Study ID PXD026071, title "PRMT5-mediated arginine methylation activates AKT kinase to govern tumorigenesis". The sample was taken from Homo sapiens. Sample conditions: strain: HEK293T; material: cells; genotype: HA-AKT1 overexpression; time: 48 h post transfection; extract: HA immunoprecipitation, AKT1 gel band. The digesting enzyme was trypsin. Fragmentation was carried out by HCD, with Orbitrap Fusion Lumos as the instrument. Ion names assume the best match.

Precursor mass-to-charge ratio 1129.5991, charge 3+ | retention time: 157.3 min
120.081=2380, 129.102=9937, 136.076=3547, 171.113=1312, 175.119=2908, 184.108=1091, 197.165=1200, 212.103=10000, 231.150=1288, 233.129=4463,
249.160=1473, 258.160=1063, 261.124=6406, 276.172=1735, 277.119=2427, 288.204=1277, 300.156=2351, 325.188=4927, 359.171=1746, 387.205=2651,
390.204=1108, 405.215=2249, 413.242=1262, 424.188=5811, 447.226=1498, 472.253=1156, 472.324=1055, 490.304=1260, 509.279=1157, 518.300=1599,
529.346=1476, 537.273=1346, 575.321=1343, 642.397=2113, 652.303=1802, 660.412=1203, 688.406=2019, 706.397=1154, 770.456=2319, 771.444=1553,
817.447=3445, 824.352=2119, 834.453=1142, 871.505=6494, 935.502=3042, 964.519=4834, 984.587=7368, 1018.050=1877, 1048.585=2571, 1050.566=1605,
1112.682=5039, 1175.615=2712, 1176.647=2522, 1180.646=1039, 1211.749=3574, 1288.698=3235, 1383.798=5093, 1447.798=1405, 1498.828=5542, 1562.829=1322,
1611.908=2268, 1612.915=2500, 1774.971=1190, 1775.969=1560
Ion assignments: 175.119 y1; 288.204 y2; 472.324 y4; 706.397 y6; 834.453 y7; 935.502 y8; 1048.585 y9; 1447.798 y13; 1562.829 y14; 276.172 b2; 405.215 b3; 518.300 b4; 575.321 b5; 688.406 b6; 817.447 b7; 964.519 b8; 1175.615 b10; 1288.698 b11; 642.397 y6-CH4SO; 770.456 y7-CH4SO; 871.505 y8-CH4SO; 984.587 y9-CH4SO; 1112.682 y10-CH4SO; 1211.749 y11-CH4SO; 1383.798 y13-CH4SO; 1498.828 y14-CH4SO; 1611.908 y15-CH4SO; 1774.971 y16-CH4SO; 258.160 b2-H2O; 387.205 b3-H2O; 490.304 a4; 660.412 a6; 300.156 ELG internal; 325.188 PNL internal; 359.171 FPN internal; 390.204 FEL internal; 413.242 ELGL internal; 424.188 PYY internal; 447.226 FELG internal; 537.273 LPYY internal; 652.303 PYYID internal; 120.081 immonium F; 136.076 immonium Y; 1612.915 y15-CH4SO 13C; 1775.969 y16-CH4SO 13C
Putative peptide: KFELGLEFPNLPYYIDGDVKLTQSM(ox)AIIR [0.99]
Formula: C157H244N36O45S; Calculated monoisotopic mass: 3385.7632 Da; Error: +3.6 ppm; Intensity explained: 69%; Backbone bonds with an ion: 18 of 28; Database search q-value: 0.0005; Source protein: Glutathione S-transferase class-mu 26 kDa isozyme (P08515); Protein positions: 45-73; Taxon: Schistosoma japonicum; Neutral mass: 3385.775 Da